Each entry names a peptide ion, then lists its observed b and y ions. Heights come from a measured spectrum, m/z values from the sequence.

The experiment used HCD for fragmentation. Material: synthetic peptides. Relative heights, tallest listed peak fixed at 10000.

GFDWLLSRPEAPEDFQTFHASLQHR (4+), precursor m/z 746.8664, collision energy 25
175.119 : 501 y1
205.097 : 1431 b2
320.124 : 1849 b3
424.728 : 189 y7(2+)
440.236 : 134 y3
488.256 : 193 b8(2+)
506.203 : 1000 b4
548.786 : 288 y9(2+)
571.609 : 1334 y14(3+)
595.289 : 173 y15(3+)
612.815 : 157 y10(2+)
619.287 : 1222 b5
636.822 : 252 b11(2+)
640.353 : 356 y5
670.654 : 448 y17(3+)
685.349 : 316 b12(2+)
686.349 : 776 y11(2+)
711.390 : 439 y6
722.687 : 1433 y18(3+)
732.372 : 797 b6
743.863 : 390 y12(2+)
751.698 : 4956 y19(3+)
789.393 : 10000 y20(3+)
808.384 : 198 y13(2+)
819.404 : 358 b7
827.087 : 7949 y21(3+)
848.449 : 525 y7
856.911 : 1292 y14(2+)
889.114 : 3162 y22(3+)
892.429 : 373 y15(2+)
927.456 : 4077 y23(3+)
975.505 : 405 b8
976.479 : 228 y24(3+)
995.517 : 448 y8
1005.477 : 1315 y17(2+)

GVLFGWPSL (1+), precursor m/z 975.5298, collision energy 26
132.102 : 130 y1
157.097 : 282 b2
219.134 : 2241 y2
270.181 : 1467 b3
316.187 : 10000 y3
417.250 : 408 b4
474.271 : 2744 b5
502.266 : 3567 y4
559.287 : 343 y5
660.350 : 7930 b6
706.356 : 598 y6
819.440 : 280 y7

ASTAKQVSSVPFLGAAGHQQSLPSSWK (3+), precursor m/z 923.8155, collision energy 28
147.113 : 2820 y1
333.192 : 1698 y2
420.224 : 1664 y3
587.315 : 1421 b6
599.304 : 1489 y10(2+)
604.309 : 8125 y5
627.815 : 1887 y11(2+)
686.383 : 1918 b7
727.363 : 1641 y14(2+)
783.905 : 1572 y15(2+)
857.439 : 1615 y16(2+)
860.447 : 1938 b9
905.965 : 10000 y17(2+)
959.516 : 4092 b10
1042.532 : 5435 y20(2+)
1060.542 : 3140 y9
1092.066 : 2842 y21(2+)
1219.127 : 2028 b25(2+)
1254.623 : 2174 y11
1255.661 : 2466 y24(2+)
1453.718 : 3801 y14
1810.923 : 2140 y17

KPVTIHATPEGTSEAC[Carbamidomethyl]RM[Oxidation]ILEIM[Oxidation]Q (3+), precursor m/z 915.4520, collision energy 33
147.076 : 6772 y1
226.155 : 602 b2
294.112 : 10000 y2
325.223 : 917 b3
338.711 : 347 b6(2+)
407.196 : 1411 y3
424.753 : 390 b8(2+)
426.271 : 691 b4
537.801 : 414 b10(2+)
539.355 : 2008 b5
649.323 : 379 y5
676.414 : 1077 b6
747.451 : 1343 b7
848.499 : 2134 b8
1105.059 : 560 b20(2+)
1169.580 : 1106 b21(2+)
1226.122 : 528 b22(2+)

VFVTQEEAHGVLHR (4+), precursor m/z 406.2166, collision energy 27
175.119 : 1635 y1
247.144 : 4080 b2
291.180 : 143 y5(2+)
312.178 : 840 y2
346.213 : 621 b3
359.709 : 1598 y6(2+)
392.535 : 236 y10(3+)
395.228 : 1515 y7(2+)
425.262 : 1620 y3
426.218 : 864 y11(3+)
447.260 : 287 b4
459.749 : 1107 y8(2+)
524.270 : 4087 y9(2+)
581.352 : 4197 y5
588.299 : 2683 y10(2+)
599.299 : 533 b11(2+)
638.823 : 10000 y11(2+)
688.357 : 567 y12(2+)
718.411 : 1384 y6
789.448 : 967 y7
918.490 : 546 y8
1047.533 : 735 y9

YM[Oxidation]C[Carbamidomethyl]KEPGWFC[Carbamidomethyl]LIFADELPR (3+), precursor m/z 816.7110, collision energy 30
272.172 : 1311 y2
311.106 : 590 b2
385.256 : 801 y3
514.298 : 2063 y4
534.718 : 1190 b8(2+)
608.252 : 956 b9(2+)
629.325 : 1644 y5
688.267 : 1769 b10(2+)
700.362 : 3533 y6
728.274 : 1339 b5
744.809 : 748 b11(2+)
847.431 : 10000 y7
960.515 : 4490 y8
1068.428 : 964 b8
1073.599 : 1816 y9
1215.496 : 750 b9
1233.630 : 1755 y10
1380.698 : 778 y11

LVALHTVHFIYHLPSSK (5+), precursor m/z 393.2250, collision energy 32
147.113 : 1654 y1
209.618 : 2174 y4(2+)
213.160 : 839 b2
234.145 : 3250 y2
266.160 : 155 y5(2+)
284.197 : 439 b3
321.177 : 3904 y3
334.690 : 787 y6(2+)
416.222 : 804 y7(2+)
418.230 : 10000 y4
436.261 : 1255 b8(2+)
472.764 : 183 y8(2+)
509.795 : 1538 b9(2+)
522.612 : 391 y13(3+)
531.314 : 1649 y5
546.298 : 300 y9(2+)
614.827 : 700 y10(2+)
635.388 : 150 b6
668.373 : 831 y6
714.885 : 283 y12(2+)
734.456 : 153 b7
783.415 : 152 y13(2+)
831.436 : 1171 y7
871.515 : 525 b8
944.520 : 400 y8
1018.583 : 663 b9
1091.588 : 298 y9
1131.667 : 111 b10
1228.647 : 106 y10

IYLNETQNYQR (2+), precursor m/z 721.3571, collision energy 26
175.119 : 1158 y1
277.155 : 10000 b2
303.178 : 1365 y2
390.239 : 1205 b3
405.199 : 77 y6(2+)
466.241 : 1185 y3
504.282 : 523 b4
526.741 : 605 y8(2+)
580.284 : 2178 y4
583.283 : 2344 y9(2+)
633.324 : 573 b5
664.815 : 1611 y10(2+)
708.342 : 2627 y5
809.390 : 6094 y6
862.430 : 217 b7
938.433 : 3516 y7
976.473 : 125 b8
1052.476 : 8867 y8
1139.537 : 170 b9
1165.560 : 8120 y9
1328.623 : 984 y10

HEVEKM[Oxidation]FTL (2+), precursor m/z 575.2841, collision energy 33
132.102 : 794 y1
233.150 : 3074 y2
267.109 : 10000 b2
366.177 : 2227 b3
380.218 : 336 y3
385.679 : 659 b6(2+)
442.233 : 390 y7(2+)
459.213 : 1869 b7(2+)
495.220 : 3079 b4
509.737 : 627 b8(2+)
527.253 : 351 y4
623.315 : 3545 b5
655.348 : 771 y5
770.350 : 778 b6
784.391 : 700 y6
883.459 : 1515 y7
917.419 : 565 b7
1012.502 : 795 y8

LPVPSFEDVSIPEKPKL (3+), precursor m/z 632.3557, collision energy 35
132.102 : 1281 y1
211.144 : 3374 b2
260.197 : 965 y2
310.213 : 1119 b3
356.224 : 5215 y6(2+)
357.250 : 5127 y3
407.265 : 221 b4
412.766 : 139 y7(2+)
485.345 : 2004 y4
494.297 : 442 b5
614.387 : 780 y5
641.366 : 630 b6
701.385 : 128 y12(2+)
711.440 : 10000 y6
770.408 : 699 b7
793.427 : 1161 y14(2+)
824.524 : 583 y7
885.435 : 2825 b8
911.556 : 1283 y8
984.504 : 557 b9
1010.624 : 284 y9
1071.536 : 875 b10
1125.651 : 299 y10
1401.762 : 131 y12
1488.794 : 203 y13

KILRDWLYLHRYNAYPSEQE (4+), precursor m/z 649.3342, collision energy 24
148.060 : 8726 y1
242.186 : 549 b2
276.119 : 1670 y2
463.285 : 317 b7(2+)
589.246 : 427 y5
591.330 : 1735 b13(3+)
601.358 : 1183 b9(2+)
615.009 : 6733 b14(3+)
626.398 : 642 b5
669.363 : 7314 b15(3+)
669.888 : 345 b10(2+)
701.714 : 972 b16(3+)
730.725 : 3135 b17(3+)
773.739 : 3708 b18(3+)
816.425 : 1926 b19(3+)
922.010 : 4092 b14(2+)
1003.542 : 10000 b15(2+)
1160.105 : 771 b18(2+)

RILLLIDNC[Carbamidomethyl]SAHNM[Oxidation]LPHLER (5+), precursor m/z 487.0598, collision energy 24
326.182 : 864 y5(2+)
383.277 : 2527 b3
494.231 : 1366 y12(3+)
496.361 : 8164 b4
513.263 : 685 y8(2+)
532.245 : 1758 y13(3+)
554.305 : 518 y4
570.588 : 10000 y14(3+)
581.793 : 1086 y9(2+)
608.282 : 5088 y15(3+)
609.445 : 6362 b5
617.311 : 885 y10(2+)
645.977 : 457 y16(3+)
651.357 : 1602 y5
660.828 : 1259 y11(2+)
740.843 : 729 y12(2+)
797.864 : 766 y13(2+)
855.378 : 1771 y14(2+)

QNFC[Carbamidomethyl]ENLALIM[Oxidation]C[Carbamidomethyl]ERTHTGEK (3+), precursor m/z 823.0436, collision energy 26
243.109 : 3608 b2
390.177 : 2708 b3
632.774 : 1898 y10(2+)
689.316 : 2627 y11(2+)
745.858 : 4934 y12(2+)
781.377 : 10000 y13(2+)
837.919 : 3450 y14(2+)
894.940 : 8335 y15(2+)
959.461 : 6963 y16(2+)
1039.477 : 7651 y17(2+)
1113.011 : 7524 y18(2+)
1170.032 : 1819 y19(2+)